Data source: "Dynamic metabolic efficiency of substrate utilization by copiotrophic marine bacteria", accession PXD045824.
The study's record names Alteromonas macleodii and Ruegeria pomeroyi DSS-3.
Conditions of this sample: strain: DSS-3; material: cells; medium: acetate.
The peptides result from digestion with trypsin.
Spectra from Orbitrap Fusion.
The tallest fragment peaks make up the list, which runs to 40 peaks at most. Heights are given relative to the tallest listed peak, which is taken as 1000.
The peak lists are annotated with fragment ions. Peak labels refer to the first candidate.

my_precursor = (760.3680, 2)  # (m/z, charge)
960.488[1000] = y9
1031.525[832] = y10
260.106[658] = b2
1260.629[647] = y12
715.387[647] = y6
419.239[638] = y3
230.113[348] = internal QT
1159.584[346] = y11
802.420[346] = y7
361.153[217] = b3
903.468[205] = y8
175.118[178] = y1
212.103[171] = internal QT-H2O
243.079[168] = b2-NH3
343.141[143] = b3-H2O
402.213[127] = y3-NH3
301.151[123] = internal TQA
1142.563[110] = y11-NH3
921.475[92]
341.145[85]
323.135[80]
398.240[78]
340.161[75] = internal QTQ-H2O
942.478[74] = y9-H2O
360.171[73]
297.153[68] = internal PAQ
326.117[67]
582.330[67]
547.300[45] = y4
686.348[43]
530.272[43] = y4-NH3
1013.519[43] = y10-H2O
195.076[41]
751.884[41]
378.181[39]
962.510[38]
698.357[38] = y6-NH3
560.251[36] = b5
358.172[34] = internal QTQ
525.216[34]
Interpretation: MQTQAGTSPAQPFR 99%
PTMs: none
Monoisotopic mass: 1518.7249 Da
Error: -2.3 ppm
Share of listed intensity explained: 90%
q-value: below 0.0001
Source protein: DNA-binding response regulator, LuxR family (SPO1507, Q5LTA7)
Residues: 1-14
Organism: Ruegeria pomeroyi
Observed mass: 1518.721 Da
Residues the ladder does not order: M1-Q2, P9-A10, P12-F13